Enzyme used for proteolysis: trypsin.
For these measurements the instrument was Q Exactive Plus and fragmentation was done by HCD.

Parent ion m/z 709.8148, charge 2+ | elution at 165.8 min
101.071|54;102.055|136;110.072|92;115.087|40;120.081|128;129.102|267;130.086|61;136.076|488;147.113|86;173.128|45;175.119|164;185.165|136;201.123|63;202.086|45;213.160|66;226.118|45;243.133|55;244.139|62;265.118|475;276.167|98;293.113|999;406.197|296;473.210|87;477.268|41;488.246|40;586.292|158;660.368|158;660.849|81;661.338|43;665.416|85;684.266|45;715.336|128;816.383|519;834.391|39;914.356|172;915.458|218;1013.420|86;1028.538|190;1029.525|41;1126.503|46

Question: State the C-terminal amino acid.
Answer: The residue is arginine (R).

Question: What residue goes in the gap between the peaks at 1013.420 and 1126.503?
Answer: Subtraction gives 113.083, which matches the residue mass of leucine or isoleucine (L/I) (113.084).

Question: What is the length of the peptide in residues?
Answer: 11 residues long.

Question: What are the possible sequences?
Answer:
* YELVTELNDS(+79.97)R, confident

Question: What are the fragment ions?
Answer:
  102.055 imm E
  136.076 imm Y
  173.128 int VT-CO
  175.119 y_1+
  185.165 int LV-CO
  201.123 int VT
  213.160 int LV
  243.133 int EL
  244.139 y_2-H3PO4+
  265.118 a_2+
  293.113 b_2+
  406.197 b_3+
  473.210 y_4-H3PO4+
  586.292 y_5-H3PO4+
  684.266 y_5+
  715.336 y_6-H3PO4+
  816.383 y_7-H3PO4+
  914.356 y_7+
  915.458 y_8-H3PO4+
  1013.420 y_8+
  1028.538 y_9-H3PO4+
  1126.503 y_9+

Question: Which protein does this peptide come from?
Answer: Centromere protein F (CENPF, P49454), residues 1315 to 1325.

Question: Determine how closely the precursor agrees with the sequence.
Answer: +1.7 ppm, based on a calculated m/z of 709.8136.

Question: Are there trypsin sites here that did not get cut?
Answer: It has none.

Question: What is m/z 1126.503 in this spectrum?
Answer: Assignment for m/z 1126.503: y_9+, i.e. the last 9 residues (LVTELNDSR), charge 1+.